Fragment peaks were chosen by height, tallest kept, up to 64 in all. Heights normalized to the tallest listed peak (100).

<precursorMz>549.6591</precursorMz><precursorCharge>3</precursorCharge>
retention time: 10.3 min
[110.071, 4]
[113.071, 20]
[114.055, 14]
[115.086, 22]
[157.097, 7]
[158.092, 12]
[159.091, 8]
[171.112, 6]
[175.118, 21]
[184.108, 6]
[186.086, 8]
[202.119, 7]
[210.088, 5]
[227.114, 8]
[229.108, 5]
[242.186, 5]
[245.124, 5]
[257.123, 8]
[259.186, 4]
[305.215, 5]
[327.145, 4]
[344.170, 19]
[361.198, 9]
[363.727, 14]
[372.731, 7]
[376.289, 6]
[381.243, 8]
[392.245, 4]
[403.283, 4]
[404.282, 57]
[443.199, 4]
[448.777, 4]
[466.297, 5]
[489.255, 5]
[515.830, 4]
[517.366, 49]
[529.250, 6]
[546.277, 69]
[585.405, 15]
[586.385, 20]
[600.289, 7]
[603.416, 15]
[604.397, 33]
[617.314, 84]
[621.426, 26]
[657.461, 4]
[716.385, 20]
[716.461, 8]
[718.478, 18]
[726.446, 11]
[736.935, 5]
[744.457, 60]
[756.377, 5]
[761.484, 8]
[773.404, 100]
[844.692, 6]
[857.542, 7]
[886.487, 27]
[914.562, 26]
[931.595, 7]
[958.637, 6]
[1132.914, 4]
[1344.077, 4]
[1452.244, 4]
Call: (tmtpro)-VLSR(cit)LGVAGQWR (high, 90%)
Calculated mass: 1645.9589 Da
Precursor error: -2.1 ppm
Backbone bonds with an ion: 11 of 11
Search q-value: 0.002
Protein match: Ubiquitin carboxyl-terminal hydrolase isozyme L1 (UCHL1, P09936)
Residues: 16-27
Stretches of unproven order: none
Interpreted peaks:
[110.071, 4] (unknown)
[113.071, 20] (unknown)
[114.055, 14] (unknown)
[115.086, 22] (unknown)
[157.097, 7] (internal GV)
[158.092, 12] (y1-NH3)
[159.091, 8] (W immonium)
[171.112, 6] (internal LG)
[175.118, 21] (y1)
[184.108, 6] (unknown)
[186.086, 8] (internal GQ)
[202.119, 7] (unknown)
[210.088, 5] (unknown)
[227.114, 8] (internal SR(cit)-H2O)
[229.108, 5] (unknown)
[242.186, 5] (unknown)
[245.124, 5] (internal SR(cit))
[257.123, 8] (internal AGQ)
[259.186, 4] (unknown)
[305.215, 5] (intact tag)
[327.145, 4] (unknown)
[344.170, 19] (y2-NH3)
[361.198, 9] (y2)
[363.727, 14] (unknown)
[372.731, 7] (b4-NH3^2+)
[376.289, 6] (a1)
[381.243, 8] (b4^2+)
[392.245, 4] (unknown)
[403.283, 4] (unknown)
[404.282, 57] (b1)
[443.199, 4] (internal AGQW)
[448.777, 4] (unknown)
[466.297, 5] (b6^2+)
[489.255, 5] (y3)
[515.830, 4] (b7^2+)
[517.366, 49] (b2)
[529.250, 6] (y4-NH3)
[546.277, 69] (y4)
[585.405, 15] (unknown)
[586.385, 20] (b3-H2O)
[600.289, 7] (y5-NH3)
[603.416, 15] (unknown)
[604.397, 33] (b3)
[617.314, 84] (y5)
[621.426, 26] (unknown)
[657.461, 4] (unknown)
[716.385, 20] (y6)
[716.461, 8] (unknown)
[718.478, 18] (unknown)
[726.446, 11] (unknown)
[736.935, 5] (b11^2+)
[744.457, 60] (b4-NH3)
[756.377, 5] (y7-NH3)
[761.484, 8] (b4)
[773.404, 100] (y7)
[844.692, 6] (unknown)
[857.542, 7] (b5-NH3)
[886.487, 27] (y8)
[914.562, 26] (b6-NH3)
[931.595, 7] (b6)
[958.637, 6] (unknown)
[1132.914, 4] (unknown)
[1344.077, 4] (unknown)
[1452.244, 4] (unknown)

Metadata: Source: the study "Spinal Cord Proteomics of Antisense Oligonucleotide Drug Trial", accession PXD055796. Taxon: Homo sapiens. Urea lysis, LysC/trypsin digestion, HLB desalting, TMT labelling with a pooled internal standard per batch, high-pH reversed-phase offline fractionation, nano C18 180-min gradient, data-dependent HCD MS/MS on Orbitrap Astral. Conditions of this sample: run type: fraction series; material: spinal cord tissue; extract: high-pH reversed-phase peptide fraction; fraction: 28. Enzymatic digestion was performed using trypsin. Peptides were fragmented with HCD and the spectra were recorded on Orbitrap Astral.